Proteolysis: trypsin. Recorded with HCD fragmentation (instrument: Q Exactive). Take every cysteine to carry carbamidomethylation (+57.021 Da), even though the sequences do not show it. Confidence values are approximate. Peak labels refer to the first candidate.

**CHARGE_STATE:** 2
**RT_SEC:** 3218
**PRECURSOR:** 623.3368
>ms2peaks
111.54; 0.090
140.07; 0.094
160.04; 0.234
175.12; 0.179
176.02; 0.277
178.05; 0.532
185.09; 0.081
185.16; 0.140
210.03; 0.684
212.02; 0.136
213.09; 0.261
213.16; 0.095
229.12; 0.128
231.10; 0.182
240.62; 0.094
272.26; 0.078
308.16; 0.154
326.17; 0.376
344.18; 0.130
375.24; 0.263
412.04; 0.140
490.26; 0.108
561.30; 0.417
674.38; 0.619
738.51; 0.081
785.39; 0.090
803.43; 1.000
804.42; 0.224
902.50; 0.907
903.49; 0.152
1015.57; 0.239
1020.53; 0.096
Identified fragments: 175.12 y1 +R, 375.24 y3 +SI, 490.26 y4 +D, 561.30 y5 +A, 674.38 y6 +I, 803.43 y7 +E, 902.50 y8 +V, 1015.57 y9 +I, 231.10 b2 +ET, 344.18 b3 +I, 213.09 b2-H2O, 326.17 b3-H2O, 185.16 IV-CO internal, 213.16 IV internal, 229.12 VE internal
Best hit: ETIVEIADSIR
ID confidence: near certain
Lower-ranked matches: nothing close
Modifications: none
Elemental formula: C53H92N14O20
Theoretical neutral mass: 1244.6612 Da